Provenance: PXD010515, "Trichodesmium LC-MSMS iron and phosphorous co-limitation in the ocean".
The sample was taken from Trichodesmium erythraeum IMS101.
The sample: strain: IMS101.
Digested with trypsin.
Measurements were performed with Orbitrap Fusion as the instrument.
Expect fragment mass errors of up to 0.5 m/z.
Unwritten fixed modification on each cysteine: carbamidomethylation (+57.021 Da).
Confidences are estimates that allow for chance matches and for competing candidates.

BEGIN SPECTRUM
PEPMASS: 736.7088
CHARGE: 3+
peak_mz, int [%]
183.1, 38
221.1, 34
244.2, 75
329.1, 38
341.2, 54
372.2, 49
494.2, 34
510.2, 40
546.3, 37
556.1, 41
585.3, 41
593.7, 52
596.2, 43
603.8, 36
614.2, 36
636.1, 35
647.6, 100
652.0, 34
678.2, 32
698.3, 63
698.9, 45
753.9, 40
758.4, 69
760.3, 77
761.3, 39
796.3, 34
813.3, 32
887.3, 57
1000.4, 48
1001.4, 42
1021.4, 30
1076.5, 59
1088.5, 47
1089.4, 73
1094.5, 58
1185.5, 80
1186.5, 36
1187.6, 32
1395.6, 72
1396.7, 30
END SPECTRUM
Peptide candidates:
1) LDQQEAQPIGQLESSPDKPK: 0.90
Modifications: none
Mass error: -1.1 ppm
Bond coverage: 8 of 19
Source protein: Sulfite reductase [ferredoxin] (Tery_3544, Q10YP3)
Residues: 824-843
Species: Trichodesmium erythraeum
Specificity: one end was not made by the enzyme
Order not shown by the fragments: L1-E5, A6-Q7, P8-I9, G10-Q11, S14-D17, P19-K20
Interpreted peaks:
  244.2 y2
  329.1 a3
  372.2 y3
  593.7 y11²⁺
  596.2 b5-H2O or b11-H2O²⁺
  614.2 b5
  698.3 y13²⁺
  758.4 y7
  760.3 b14-H2O²⁺
  796.3 b7-NH3
  813.3 b7 or b15²⁺
  887.3 y8
  1000.4 y9
  1185.5 y11
  1186.5 y11 isotope
  1395.6 y13
  1396.7 y13 isotope